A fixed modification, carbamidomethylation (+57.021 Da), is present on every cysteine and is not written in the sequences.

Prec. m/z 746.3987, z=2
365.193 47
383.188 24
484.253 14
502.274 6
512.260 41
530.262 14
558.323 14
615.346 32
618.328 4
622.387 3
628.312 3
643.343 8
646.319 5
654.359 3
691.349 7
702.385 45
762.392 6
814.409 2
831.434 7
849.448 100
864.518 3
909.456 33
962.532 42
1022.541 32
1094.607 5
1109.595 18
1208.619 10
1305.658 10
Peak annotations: no ion series assigned
Interpretation: no peptide assigned
Neutral mass: 1490.783 Da

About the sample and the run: Source organism: Arabidopsis thaliana. Strep-Tactin XT affinity purification, SDS-PAGE, 6 gel slices per lane, in-gel trypsin digestion, nanoLC C18 100 min gradient, Q Exactive data-dependent MS/MS. Sample conditions: material: rosette leaf, StrepTactin affinity eluate. Digestion was done with trypsin. The data come from Q Exactive.